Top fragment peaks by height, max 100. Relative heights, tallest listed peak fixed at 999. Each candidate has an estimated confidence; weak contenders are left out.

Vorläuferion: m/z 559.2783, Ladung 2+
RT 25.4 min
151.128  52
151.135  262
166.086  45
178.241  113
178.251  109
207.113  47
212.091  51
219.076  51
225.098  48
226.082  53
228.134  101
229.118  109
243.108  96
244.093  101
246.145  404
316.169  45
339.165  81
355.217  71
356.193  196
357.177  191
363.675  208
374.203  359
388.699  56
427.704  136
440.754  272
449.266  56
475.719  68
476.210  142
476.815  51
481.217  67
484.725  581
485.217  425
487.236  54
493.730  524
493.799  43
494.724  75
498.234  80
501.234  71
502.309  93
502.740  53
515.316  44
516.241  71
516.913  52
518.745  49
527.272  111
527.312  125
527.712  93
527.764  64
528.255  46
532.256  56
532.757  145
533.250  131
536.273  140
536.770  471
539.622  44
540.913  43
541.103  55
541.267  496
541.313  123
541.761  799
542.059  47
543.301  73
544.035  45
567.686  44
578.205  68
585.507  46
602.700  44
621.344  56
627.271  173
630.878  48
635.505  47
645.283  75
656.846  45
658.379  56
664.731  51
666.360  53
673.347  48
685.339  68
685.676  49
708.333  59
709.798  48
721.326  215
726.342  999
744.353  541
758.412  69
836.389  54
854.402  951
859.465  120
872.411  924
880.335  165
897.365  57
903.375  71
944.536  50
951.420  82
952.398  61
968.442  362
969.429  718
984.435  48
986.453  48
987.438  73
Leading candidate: EETREVQNL
Match probability: 0.99
Close rivals: none in contention
Molecular formula: C45H76N14O19; Theoretical neutral mass: 1116.5411 Da; Mass error: +0.8 ppm; Matched intensity: 54%; Cleavages seen: 7 of 8; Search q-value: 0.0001; Source protein: Splicing factor C9orf78 (C9orf78, Q9NZ63); Position in protein: 32-40; Taxon: Homo sapiens; Precursor neutral mass: 1116.542 Da
Matched peaks:
- 228.134: y2-H2O
- 229.118: y2-NH3
- 243.108: int. QN
- 246.145: y2
- 356.193: y3-H2O
- 357.177: y3-NH3
- 363.675: b6-H2O^2
- 374.203: y3
- 427.704: b7-H2O^2
- 484.725: b8-H2O^2
- 485.217: b8-NH3^2
- 493.730: b8^2
- 498.234: b4-H2O
- 516.241: b4
- 627.271: b5-H2O
- 645.283: b5
- 726.342: b6-H2O
- 744.353: b6
- 758.412: y6
- 854.402: b7-H2O
- 859.465: y7
- 872.411: b7
- 968.442: b8-H2O
- 969.429: b8-NH3
- 986.453: b8

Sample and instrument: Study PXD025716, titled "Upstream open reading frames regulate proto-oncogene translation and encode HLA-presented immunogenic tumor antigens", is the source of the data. The biological source of the sample is Homo sapiens. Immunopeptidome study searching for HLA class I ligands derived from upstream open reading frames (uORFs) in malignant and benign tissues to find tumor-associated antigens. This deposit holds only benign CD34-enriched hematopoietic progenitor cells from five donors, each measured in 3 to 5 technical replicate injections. The sample: material: CD34-enriched hematopoietic progenitor cells from mobilized blood; clinical group: benign (no hematological malignancy); extract: HLA class I peptides (W6/32 immunoaffinity); method: nano-LC-MS/MS, Orbitrap Fusion Lumos, CID, positive. The samples were not digested with a protease. Precursors were fragmented using CID.